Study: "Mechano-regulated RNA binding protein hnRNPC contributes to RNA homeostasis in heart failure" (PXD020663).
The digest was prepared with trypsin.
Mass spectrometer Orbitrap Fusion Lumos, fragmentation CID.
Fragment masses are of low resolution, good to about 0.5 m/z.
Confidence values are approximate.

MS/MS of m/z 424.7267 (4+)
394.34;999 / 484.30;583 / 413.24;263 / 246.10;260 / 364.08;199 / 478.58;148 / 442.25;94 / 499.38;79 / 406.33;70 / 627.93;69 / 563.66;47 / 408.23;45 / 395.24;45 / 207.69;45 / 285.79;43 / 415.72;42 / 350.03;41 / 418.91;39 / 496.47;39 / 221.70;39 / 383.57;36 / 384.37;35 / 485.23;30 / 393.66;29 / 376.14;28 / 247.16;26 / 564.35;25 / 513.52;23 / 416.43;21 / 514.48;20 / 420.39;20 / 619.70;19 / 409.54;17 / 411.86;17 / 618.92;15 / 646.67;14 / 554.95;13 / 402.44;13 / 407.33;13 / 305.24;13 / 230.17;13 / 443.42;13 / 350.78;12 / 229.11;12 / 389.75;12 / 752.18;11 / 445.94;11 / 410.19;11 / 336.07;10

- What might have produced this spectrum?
  [TMTpro]-HQEHRTEIDAR
Confidence: 95%

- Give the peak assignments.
  b9(3+) at 484.30, y10-18(3+) or y10-17(3+) at 413.24, y2 at 246.10, b9-18(3+) or b9-17(3+) at 478.58, b1 at 442.25, y8(2+) at 499.38, y10(2+) at 627.93, b2(2+) at 285.79, b1(2+) at 221.70, b1 13C at 443.42

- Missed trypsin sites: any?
  The number of missed sites is 1: after R5.

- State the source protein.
  Spectrin alpha chain, non-erythrocytic 1 (SPTAN1, Q13813), residues 1381 to 1391.

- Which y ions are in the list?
  y2, y8 and y10.

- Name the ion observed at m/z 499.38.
  m/z 499.38: y8(2+), the last 8 residues (HRTEIDAR), charge 2+.